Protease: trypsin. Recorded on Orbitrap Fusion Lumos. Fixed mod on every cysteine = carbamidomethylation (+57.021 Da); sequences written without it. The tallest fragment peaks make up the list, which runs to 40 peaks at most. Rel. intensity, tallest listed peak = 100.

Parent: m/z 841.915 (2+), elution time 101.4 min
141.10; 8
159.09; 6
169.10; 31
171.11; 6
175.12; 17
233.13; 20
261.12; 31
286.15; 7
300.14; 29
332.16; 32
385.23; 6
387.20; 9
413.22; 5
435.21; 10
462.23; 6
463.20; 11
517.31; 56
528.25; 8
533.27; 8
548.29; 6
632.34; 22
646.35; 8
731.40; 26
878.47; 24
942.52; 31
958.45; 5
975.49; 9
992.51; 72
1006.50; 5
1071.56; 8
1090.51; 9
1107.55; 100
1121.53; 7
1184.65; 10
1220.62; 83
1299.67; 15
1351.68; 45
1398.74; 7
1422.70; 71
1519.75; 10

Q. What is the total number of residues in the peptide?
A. It has 14 residues.

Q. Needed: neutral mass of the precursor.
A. Mass (neutral) 1681.815 Da, computed as (m/z − 1.00728) × 2.

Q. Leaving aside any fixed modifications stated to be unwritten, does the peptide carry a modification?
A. No modifications to list.

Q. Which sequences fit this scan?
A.
- YPAMIDNFVDTLQR	near certain

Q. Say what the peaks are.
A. 141.10 (internal PA-28), 169.10 (internal PA), 175.12 (y1), 233.13 (a2), 261.12 (b2), 286.15 (y2-17), 300.14 (internal PAM), 332.16 (b3), 413.22 (internal PAMI), 435.21 (a4), 463.20 (b4), 517.31 (y4), 528.25 (internal PAMID), 632.34 (y5), 731.40 (y6), 878.47 (y7), 975.49 (y8-17), 992.51 (y8), 1090.51 (y9-17), 1107.55 (y9), 1220.62 (y10), 1351.68 (y11), 1422.70 (y12), 1519.75 (y13)